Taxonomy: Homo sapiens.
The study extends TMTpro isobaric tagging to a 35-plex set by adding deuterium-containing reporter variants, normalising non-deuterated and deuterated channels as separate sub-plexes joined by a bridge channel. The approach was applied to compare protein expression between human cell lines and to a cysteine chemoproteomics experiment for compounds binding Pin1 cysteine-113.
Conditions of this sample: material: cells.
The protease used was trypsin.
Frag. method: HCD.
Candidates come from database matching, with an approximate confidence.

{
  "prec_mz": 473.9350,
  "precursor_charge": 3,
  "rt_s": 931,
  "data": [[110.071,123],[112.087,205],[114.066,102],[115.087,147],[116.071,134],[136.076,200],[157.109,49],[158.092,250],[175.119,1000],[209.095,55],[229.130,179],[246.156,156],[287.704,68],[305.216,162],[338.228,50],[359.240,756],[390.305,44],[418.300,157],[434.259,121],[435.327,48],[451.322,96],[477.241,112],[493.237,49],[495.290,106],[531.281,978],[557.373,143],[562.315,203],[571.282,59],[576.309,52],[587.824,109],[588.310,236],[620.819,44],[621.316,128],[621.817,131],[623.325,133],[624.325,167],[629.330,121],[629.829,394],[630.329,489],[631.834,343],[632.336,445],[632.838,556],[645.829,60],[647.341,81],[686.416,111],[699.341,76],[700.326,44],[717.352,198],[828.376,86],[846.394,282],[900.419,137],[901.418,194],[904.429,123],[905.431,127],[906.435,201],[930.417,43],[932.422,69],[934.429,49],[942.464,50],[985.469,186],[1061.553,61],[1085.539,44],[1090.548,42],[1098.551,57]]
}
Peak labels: y1 at 175.119 | y2 at 246.156 | y3 at 359.240 | y5 at 588.310 | y6 at 717.352 | y7 at 846.394 | b1 at 418.300 | b2++ at 287.704 | b6 at 1061.553 | b6++ at 531.281 | b7++ at 587.824 | y1-H2O at 157.109 | y1-NH3 at 158.092 | y2-NH3 at 229.130 | y5-NH3 at 571.282 | y6-H2O at 699.341 | y6-NH3 at 700.326 | y8-NH3 at 985.469 | y8-NH3++ at 493.237 | b2-NH3 at 557.373 | b3-NH3 at 686.416 | a1 at 390.305 | imm. R-NH3 at 112.087 | cleaved tag at 305.216
Assignment: [TMTpro]-LREENDIAR 99%
PTMs: a TMTpro tag on the N-terminus
Elemental formula: C53[13C]7H103N17[15N]2O20
Calculated mass: 1418.7802 Da
Source protein: Centrosomal protein of 55 kDa (CEP55, Q53EZ4)
Residues: 307-315
Precursor neutral mass: 1418.783 Da
Residues the ladder does not order: N5-D6